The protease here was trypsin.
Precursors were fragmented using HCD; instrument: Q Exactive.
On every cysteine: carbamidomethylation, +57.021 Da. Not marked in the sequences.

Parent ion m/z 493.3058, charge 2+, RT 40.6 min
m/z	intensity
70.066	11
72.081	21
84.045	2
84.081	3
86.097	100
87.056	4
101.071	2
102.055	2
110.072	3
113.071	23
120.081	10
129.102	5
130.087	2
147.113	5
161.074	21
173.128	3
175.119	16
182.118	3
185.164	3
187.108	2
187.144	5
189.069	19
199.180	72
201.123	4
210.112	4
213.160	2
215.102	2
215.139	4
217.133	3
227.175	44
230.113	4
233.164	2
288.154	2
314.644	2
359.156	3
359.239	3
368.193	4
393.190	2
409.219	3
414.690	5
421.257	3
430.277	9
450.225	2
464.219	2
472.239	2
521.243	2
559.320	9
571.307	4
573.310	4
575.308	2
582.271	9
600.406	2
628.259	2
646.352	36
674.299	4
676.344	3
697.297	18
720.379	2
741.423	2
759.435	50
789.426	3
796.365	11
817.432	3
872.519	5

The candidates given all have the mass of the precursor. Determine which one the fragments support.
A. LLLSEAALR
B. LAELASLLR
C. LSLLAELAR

Which one? A, LLLSEAALR. A count of matched b and y ions gives 8 for A, 2 for B and 5 for C.

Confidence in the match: 99%
Identified fragments:
imm(E-H2O) 84.045
imm(L/I) 86.097
imm(E) 102.055
internal-LS-CO 173.128
y1 175.119
a2 199.180
internal-LS 201.123
b2 227.175
internal-SEAA 359.156
y3 359.239
y4 430.277
y5 559.320
y6 646.352
y7-H2O 741.423
y7 759.435
y8 872.519